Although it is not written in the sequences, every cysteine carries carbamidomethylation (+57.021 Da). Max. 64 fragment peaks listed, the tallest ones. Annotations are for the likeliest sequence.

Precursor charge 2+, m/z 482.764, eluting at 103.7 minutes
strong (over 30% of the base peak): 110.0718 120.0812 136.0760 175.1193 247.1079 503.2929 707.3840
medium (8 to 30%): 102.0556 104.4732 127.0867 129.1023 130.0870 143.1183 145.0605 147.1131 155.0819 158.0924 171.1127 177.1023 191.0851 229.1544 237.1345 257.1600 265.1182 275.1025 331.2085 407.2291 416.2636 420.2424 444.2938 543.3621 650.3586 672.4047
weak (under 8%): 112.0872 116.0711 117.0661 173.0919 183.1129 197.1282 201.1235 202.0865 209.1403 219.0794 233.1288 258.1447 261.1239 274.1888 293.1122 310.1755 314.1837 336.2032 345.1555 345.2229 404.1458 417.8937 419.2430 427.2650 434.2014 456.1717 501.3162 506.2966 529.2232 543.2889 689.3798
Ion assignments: 175.1193 (y1), 274.1888 (y2), 345.2229 (y3), 416.2636 (y4), 503.2929 (y5), 650.3586 (y6), 707.3840 (y7), 145.0605 (b2), 258.1447 (b3), 158.0924 (y1-NH3), 257.1600 (y2-NH3), 689.3798 (y7-H2O), 117.0661 (a2), 112.0872 (immonium R-NH3), 120.0812 (immonium F)
Peptide matches:
- SGIGFSAAVR - 0.99
Mods: none; Molecular formula: C42H69N13O13; Calculated monoisotopic mass: 963.5138 Da; Taxon: Bordetella bronchiseptica

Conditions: Sample from Bordetella bronchiseptica. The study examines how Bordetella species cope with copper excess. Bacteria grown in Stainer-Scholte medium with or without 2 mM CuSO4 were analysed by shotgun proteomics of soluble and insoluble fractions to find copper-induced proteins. Conditions of this sample: material: cells; medium: Stainer-Scholte medium. Proteins were digested with trypsin. What were the spectra measured on? Q Exactive.